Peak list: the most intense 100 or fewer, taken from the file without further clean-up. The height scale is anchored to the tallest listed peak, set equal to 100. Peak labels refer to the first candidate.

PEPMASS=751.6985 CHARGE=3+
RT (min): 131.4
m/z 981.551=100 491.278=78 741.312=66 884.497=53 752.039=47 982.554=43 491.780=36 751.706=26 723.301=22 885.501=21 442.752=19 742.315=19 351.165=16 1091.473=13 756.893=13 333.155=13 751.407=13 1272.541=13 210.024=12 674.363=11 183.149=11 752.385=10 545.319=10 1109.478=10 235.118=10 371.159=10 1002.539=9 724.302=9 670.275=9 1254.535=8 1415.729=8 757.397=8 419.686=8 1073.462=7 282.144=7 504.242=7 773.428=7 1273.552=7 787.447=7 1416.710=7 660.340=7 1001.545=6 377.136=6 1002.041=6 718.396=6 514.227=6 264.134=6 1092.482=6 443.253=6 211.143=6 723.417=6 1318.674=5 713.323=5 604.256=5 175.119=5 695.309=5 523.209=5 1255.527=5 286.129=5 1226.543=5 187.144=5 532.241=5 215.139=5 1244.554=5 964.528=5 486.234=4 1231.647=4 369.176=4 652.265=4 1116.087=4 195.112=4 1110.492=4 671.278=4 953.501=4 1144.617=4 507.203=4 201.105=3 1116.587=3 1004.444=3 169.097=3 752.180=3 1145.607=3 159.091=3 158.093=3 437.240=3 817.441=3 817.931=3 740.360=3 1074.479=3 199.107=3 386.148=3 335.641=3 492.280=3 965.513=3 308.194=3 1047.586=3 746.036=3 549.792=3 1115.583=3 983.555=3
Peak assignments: 175.12 = y1; 545.32 = y4; 674.36 = y5; 787.45 = y6; 884.50 = y7; 442.75 = y7(2+); 981.55 = y8; 491.28 = y8(2+); 1144.62 = y9; 1231.65 = y10; 1318.67 = y11; 1415.73 = y12; 756.89 = y13(2+); 235.12 = b2; 523.21 = b4; 670.28 = b5; 335.64 = b5(2+); 741.31 = b6; 371.16 = b6(2+); 419.69 = b7(2+); 1109.48 = b10; 1272.54 = b11; 158.09 = y1-17; 964.53 = y8-17; 377.14 = b3-18; 652.27 = b5-18; 723.30 = b6-18; 1004.44 = b9-18; 1091.47 = b10-18; 1254.54 = b11-18; 1244.55 = a11; 169.10 = internal AP; 183.15 = internal PI-28; 195.11 = internal PP; 211.14 = internal PI; 264.13 = internal PPS-18; 282.14 = internal PPS; 308.19 = internal PPI; 369.18 = internal PPSS; 386.15 = internal PC(cam)Q; 437.24 = internal PPIE; 507.20 = internal C(cam)QFA; 532.24 = internal PPSSY; 604.26 = internal PC(cam)QFA; 159.09 = immonium W; 443.25 = y7(2+) isotope; 491.78 = y8(2+) isotope; 492.28 = y8(2+) 2nd isotope; 671.28 = b5 isotope; 724.30 = b6-18 isotope; 742.32 = b6 isotope; 757.40 = y13(2+) isotope; 885.50 = y7 isotope; 982.55 = y8 isotope; 983.56 = y8 2nd isotope; 1092.48 = b10-18 isotope; 1273.55 = b11 isotope
Likeliest peptide: HPC(cam)QFAPPSSYPPIEALWR
How sure: 0.90
Calculated monoisotopic mass: 2252.0837 Da
Bonds covered: 14 of 18
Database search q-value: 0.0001
From protein: Mitochondrial SSU ribosomal protein (ECC02_002768, A0A7J6YC73)
Location: 360-378
Taxon: Trypanosoma cruzi
Precursor neutral mass: 2252.074 Da
Order not shown by the fragments: H1-P2, C3-Q4, A16-W18

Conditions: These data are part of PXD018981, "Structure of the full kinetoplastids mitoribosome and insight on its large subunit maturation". The study covers Leishmania tarentolae and Trypanosoma cruzi cruzi. Proteins were subjected to digestion with trypsin. Note that the instrument was Q Exactive.